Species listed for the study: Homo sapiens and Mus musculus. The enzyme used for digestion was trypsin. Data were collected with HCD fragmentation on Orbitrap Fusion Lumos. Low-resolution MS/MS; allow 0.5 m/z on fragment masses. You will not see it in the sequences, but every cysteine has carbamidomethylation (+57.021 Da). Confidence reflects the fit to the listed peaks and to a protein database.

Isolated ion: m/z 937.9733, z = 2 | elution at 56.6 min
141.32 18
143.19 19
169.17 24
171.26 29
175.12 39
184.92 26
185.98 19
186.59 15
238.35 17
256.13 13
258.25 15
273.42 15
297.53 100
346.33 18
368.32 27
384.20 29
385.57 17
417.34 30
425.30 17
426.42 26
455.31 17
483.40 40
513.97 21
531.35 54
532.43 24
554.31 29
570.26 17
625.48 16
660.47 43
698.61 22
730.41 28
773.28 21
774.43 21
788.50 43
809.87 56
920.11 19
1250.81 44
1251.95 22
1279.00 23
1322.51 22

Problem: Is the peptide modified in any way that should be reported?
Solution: Yes, it has carbamylation on K16.

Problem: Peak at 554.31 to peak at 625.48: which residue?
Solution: The separation is 71.17, consistent with alanine (A) at residue mass 71.04.

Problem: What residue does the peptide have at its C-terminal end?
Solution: Arginine (R)

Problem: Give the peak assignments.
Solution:
175.12 → y1
346.33 → y2
417.34 → y3
531.35 → y4
660.47 → y5
773.28 → y6
1250.81 → y10
809.87 → y14^2+
171.26 → b2
258.25 → b3
426.42 → b5
554.31 → b6
625.48 → b7
143.19 → a2
532.43 → y4 iso1
1251.95 → y10 iso1

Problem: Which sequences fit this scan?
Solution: GLSPAQADSQFLENAK[Carbamyl]R, probability 90%

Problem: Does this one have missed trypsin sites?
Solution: None were missed.

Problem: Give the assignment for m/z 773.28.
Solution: m/z 773.28 = y6; the last 6 residues (LENAKR), charge 1+.

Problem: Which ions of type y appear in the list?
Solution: y1, y2, y3, y4, y5, y6, y10 and y14.

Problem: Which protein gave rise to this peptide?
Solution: Band 4.1-like protein 2 (EPB41L2, O43491, Homo sapiens), residues 384 to 400; the same sequence is also encoded elsewhere (other genes: 1).